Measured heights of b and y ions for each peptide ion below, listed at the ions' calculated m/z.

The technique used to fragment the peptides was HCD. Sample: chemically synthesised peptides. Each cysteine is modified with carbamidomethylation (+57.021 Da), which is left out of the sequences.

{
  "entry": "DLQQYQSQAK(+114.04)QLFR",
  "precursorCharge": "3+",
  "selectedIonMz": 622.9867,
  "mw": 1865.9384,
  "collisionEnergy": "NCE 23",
  "mz_values": [175.119, 229.118, 322.187, 357.177, 403.238, 435.271, 438.756, 485.235, 502.785, 546.301, 563.330, 610.331, 648.299, 652.815, 691.862, 755.892, 776.357, 805.468, 819.921, 863.389, 876.505, 1004.564, 1091.596],
  "intensity_values": [9, 44, 14, 28, 13, 13, 15, 16, 7, 33, 30, 24, 8, 5, 87, 100, 3, 12, 84, 4, 11, 3, 8],
  "ann": ["y1", "b2", "y2", "b3", "y5(2+)", "y3", "y6(2+)", "b4", "y7(2+)", "y8(2+)", "y4", "y9(2+)", "b5", "b10(2+)", "y10(2+)", "y11(2+)", "b6", "y5", "y12(2+)", "b7", "y6", "y7", "y8"]
}

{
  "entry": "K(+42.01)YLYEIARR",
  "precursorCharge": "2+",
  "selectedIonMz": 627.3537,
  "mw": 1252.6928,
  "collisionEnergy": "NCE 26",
  "mz_values": [175.119, 331.220, 334.176, 402.257, 404.227, 447.260, 460.769, 515.341, 542.301, 610.324, 644.384, 739.366, 807.447, 852.450, 920.531, 1079.588],
  "intensity_values": [100, 5, 97, 9, 18, 76, 35, 60, 20, 21, 19, 20, 34, 6, 37, 91],
  "ann": ["y1", "y2", "b2", "y3", "y6(2+)", "b3", "y7(2+)", "y4", "y8(2+)", "b4", "y5", "b5", "y6", "b6", "y7", "b8"]
}

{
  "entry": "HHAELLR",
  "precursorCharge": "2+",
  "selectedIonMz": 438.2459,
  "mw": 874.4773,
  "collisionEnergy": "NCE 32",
  "mz_values": [175.119, 275.125, 288.203, 369.716, 401.287, 475.205, 530.330, 588.289, 601.367, 701.373, 738.426],
  "intensity_values": [21, 32, 2, 81, 11, 2, 21, 4, 100, 1, 56],
  "ann": ["y1", "b2", "y2", "y6(2+)", "y3", "b4", "y4", "b5", "y5", "b6", "y6"]
}

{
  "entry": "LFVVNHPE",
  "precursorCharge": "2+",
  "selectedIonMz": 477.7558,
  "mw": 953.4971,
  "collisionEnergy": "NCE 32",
  "mz_values": [245.113, 261.160, 360.228, 382.172, 496.215, 573.340, 595.283, 694.352, 841.420],
  "intensity_values": [30, 50, 4, 23, 21, 4, 44, 100, 23],
  "ann": ["y2", "b2", "b3", "y3", "y4", "b5", "y5", "y6", "y7"]
}

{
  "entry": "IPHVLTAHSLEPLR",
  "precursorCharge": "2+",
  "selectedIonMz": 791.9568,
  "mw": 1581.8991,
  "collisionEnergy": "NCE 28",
  "mz_values": [211.144, 348.203, 385.256, 447.271, 560.355, 618.359, 661.403, 686.888, 714.414, 735.415, 851.473, 922.510, 1023.558, 1136.642, 1198.658, 1235.711, 1372.770],
  "intensity_values": [5, 10, 9, 13, 5, 3, 4, 100, 6, 50, 13, 7, 14, 25, 4, 8, 5],
  "ann": ["b2", "b3", "y3", "b4", "b5", "y11(2+)", "b6", "y12(2+)", "y6", "y13(2+)", "y7", "y8", "y9", "y10", "b11", "y11", "y12"]
}

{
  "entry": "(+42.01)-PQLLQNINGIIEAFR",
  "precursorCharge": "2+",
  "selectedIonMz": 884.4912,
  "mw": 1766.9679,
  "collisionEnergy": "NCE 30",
  "mz_values": [175.119, 268.129, 322.187, 381.213, 393.224, 494.297, 522.267, 622.356, 635.351, 736.399, 748.435, 805.457, 849.483, 919.500, 1020.547, 1032.584, 1146.627, 1274.685, 1387.769, 1500.853],
  "intensity_values": [8, 81, 9, 100, 12, 33, 15, 2, 15, 9, 2, 10, 14, 27, 4, 11, 21, 30, 12, 3],
  "ann": ["y1", "b2", "y2", "b3", "y3", "b4", "y4", "b5", "y5", "b6", "y6", "y7", "b7", "y8", "b9", "y9", "y10", "y11", "y12", "y13"]
}

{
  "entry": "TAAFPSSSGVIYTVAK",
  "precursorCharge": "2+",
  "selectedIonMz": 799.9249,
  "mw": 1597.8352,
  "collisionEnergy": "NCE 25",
  "mz_values": [147.113, 173.092, 218.150, 244.129, 317.218, 391.198, 418.266, 488.250, 581.329, 604.830, 678.364, 694.413, 749.346, 850.503, 937.535, 1024.567, 1111.599, 1208.652, 1355.721, 1426.758],
  "intensity_values": [3, 13, 2, 65, 1, 22, 2, 1, 4, 56, 27, 4, 2, 4, 5, 5, 8, 100, 5, 2],
  "ann": ["y1", "b2", "y2", "b3", "y3", "b4", "y4", "b5", "y5", "y12(2+)", "y13(2+)", "y6", "b8", "y8", "y9", "y10", "y11", "y12", "y13", "y14"]
}

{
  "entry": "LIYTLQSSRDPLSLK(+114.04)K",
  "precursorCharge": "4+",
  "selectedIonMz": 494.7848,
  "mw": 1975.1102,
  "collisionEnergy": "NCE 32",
  "mz_values": [147.113, 227.175, 389.251, 390.239, 400.255, 491.286, 502.335, 579.336, 589.367, 622.852, 686.881, 702.451, 743.423, 793.947, 794.441, 799.504, 875.478, 1177.621],
  "intensity_values": [20, 55, 53, 17, 4, 18, 25, 14, 80, 100, 85, 4, 91, 73, 55, 33, 13, 11],
  "ann": ["y1", "b2", "y2", "b3", "y6(2+)", "b4", "y3", "y9(2+)", "y4", "y10(2+)", "y11(2+)", "y5", "y12(2+)", "y13(2+)", "b14(2+)", "y6", "y14(2+)", "b10"]
}

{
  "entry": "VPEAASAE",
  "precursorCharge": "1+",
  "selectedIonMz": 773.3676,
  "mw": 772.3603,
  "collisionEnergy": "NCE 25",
  "mz_values": [197.128, 306.130, 326.171, 377.167, 397.208, 448.204, 468.245, 555.277, 626.314, 674.299],
  "intensity_values": [14, 5, 20, 7, 44, 26, 100, 51, 41, 12],
  "ann": ["b2", "y3", "b3", "y4", "b4", "y5", "b5", "b6", "b7", "y7"]
}

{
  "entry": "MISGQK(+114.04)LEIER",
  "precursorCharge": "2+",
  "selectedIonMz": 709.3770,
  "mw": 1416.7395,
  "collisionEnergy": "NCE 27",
  "mz_values": [175.119, 245.132, 304.162, 332.164, 417.246, 515.288, 517.244, 543.799, 546.288, 587.315, 643.857, 659.372, 759.382, 872.466, 901.510, 1001.508, 1029.569, 1086.590, 1114.593, 1173.622, 1286.706],
  "intensity_values": [13, 25, 14, 11, 18, 6, 3, 14, 21, 90, 14, 31, 7, 7, 30, 5, 10, 34, 5, 100, 6],
  "ann": ["y1", "b2", "y2", "b3", "y3", "y7(2+)", "b5", "y8(2+)", "y4", "y9(2+)", "y10(2+)", "y5", "b6", "b7", "y6", "b8", "y7", "y8", "b9", "y9", "y10"]
}

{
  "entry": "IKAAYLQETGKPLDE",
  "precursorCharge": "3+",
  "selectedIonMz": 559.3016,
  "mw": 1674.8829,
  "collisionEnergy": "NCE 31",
  "mz_values": [148.060, 242.186, 263.087, 313.223, 330.708, 376.171, 380.198, 384.261, 394.737, 459.258, 473.224, 508.748, 509.782, 538.293, 547.324, 601.319, 650.867, 658.341, 660.408, 682.341, 759.388, 764.922, 781.907, 788.466, 888.431, 917.509, 1016.490],
  "intensity_values": [43, 22, 36, 6, 10, 3, 19, 9, 12, 3, 100, 5, 3, 3, 70, 14, 4, 84, 47, 9, 81, 8, 7, 22, 53, 13, 5],
  "ann": ["y1", "b2", "y2", "b3", "b6(2+)", "y3", "y7(2+)", "b4", "b7(2+)", "b8(2+)", "y4", "y9(2+)", "b9(2+)", "b10(2+)", "b5", "y5", "b12(2+)", "y6", "b6", "y12(2+)", "y7", "b14(2+)", "y14(2+)", "b7", "y8", "b8", "y9"]
}

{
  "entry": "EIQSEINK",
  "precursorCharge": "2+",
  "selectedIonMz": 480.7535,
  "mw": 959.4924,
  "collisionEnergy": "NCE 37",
  "mz_values": [147.113, 243.134, 261.156, 371.193, 374.240, 458.225, 503.282, 590.314, 700.351, 718.373],
  "intensity_values": [22, 9, 100, 1, 39, 4, 14, 51, 12, 17],
  "ann": ["y1", "b2", "y2", "b3", "y3", "b4", "y4", "y5", "b6", "y6"]
}

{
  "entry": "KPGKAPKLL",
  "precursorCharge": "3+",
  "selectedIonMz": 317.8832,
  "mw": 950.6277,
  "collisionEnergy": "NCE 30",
  "mz_values": [132.102, 187.144, 226.155, 235.670, 245.186, 283.176, 290.184, 363.747, 373.281, 411.271, 412.274, 470.334, 482.309, 541.371, 579.361, 726.487],
  "intensity_values": [24, 4, 100, 21, 15, 35, 18, 4, 13, 14, 17, 38, 10, 10, 13, 11],
  "ann": ["y1", "y3(2+)", "b2", "y4(2+)", "y2", "b3", "b6(2+)", "y7(2+)", "y3", "b4", "y8(2+)", "y4", "b5", "y5", "b6", "y7"]
}

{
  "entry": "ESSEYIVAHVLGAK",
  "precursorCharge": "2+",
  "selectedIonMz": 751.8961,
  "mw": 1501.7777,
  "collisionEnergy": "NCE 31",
  "mz_values": [147.113, 217.082, 218.150, 275.171, 304.114, 388.255, 397.748, 433.157, 454.290, 487.324, 535.821, 596.220, 600.343, 624.383, 643.859, 687.375, 695.420, 709.304, 794.488, 879.409, 907.572, 1016.468, 1070.636, 1115.537, 1199.678, 1228.621, 1285.642, 1286.710, 1356.679],
  "intensity_values": [11, 23, 5, 21, 10, 26, 4, 10, 6, 17, 11, 9, 5, 29, 13, 6, 64, 4, 100, 2, 76, 6, 48, 6, 13, 4, 3, 8, 3],
  "ann": ["y1", "b2", "y2", "y3", "b3", "y4", "y8(2+)", "b4", "y9(2+)", "y5", "y10(2+)", "b5", "y11(2+)", "y6", "y12(2+)", "y13(2+)", "y7", "b6", "y8", "b8", "y9", "b9", "y10", "b10", "y11", "b11", "b12", "y12", "b13"]
}